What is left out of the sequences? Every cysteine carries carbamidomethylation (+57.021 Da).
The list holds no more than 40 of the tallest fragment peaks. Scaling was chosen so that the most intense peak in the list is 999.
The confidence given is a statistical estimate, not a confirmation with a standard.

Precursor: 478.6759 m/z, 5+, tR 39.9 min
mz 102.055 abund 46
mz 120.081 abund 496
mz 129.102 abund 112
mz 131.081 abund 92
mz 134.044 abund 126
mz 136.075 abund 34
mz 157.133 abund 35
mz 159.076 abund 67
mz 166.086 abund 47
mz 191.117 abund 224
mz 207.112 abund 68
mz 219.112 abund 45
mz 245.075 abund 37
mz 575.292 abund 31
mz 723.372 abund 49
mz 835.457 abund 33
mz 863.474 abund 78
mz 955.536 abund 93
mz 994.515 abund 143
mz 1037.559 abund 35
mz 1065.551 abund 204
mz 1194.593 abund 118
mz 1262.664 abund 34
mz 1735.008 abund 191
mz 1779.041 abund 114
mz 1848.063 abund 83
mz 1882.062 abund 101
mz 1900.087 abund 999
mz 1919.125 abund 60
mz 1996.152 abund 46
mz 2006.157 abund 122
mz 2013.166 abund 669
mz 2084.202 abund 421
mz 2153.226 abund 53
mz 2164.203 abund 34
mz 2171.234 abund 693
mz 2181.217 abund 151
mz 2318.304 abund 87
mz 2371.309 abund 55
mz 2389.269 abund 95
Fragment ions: 102.055 [imm E], 120.081 [imm F], 131.081 [int SA-CO], 159.076 [int SA], 166.086 [y_1], 191.117 [a_2], 219.112 [b_2], 1882.062 [y_15-H2O], 1900.087 [y_15], 1996.152 [y_16-NH3], 2013.166 [y_16], 2084.202 [y_17], 2153.226 [y_18-H2O], 2171.234 [y_18], 2318.304 [y_19]
Likeliest peptide: AFSALPRWKQQNLKKEKGLF (90%)
PTMs: none
Chemical formula: C112H177N31O27
Intensity explained: 66%
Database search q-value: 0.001
Neutral mass: 2388.343 Da

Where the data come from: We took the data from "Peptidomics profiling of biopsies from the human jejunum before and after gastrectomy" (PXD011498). The specimen is from Homo sapiens. The sample: material: jejunum biopsy tissue; extract: peptides, guanidine HCl homogenate, acetonitrile precipitation, HLB solid phase extraction, reduced and alkylated. The peptides were not produced by a protease digestion step. What were the spectra measured on? Q Exactive.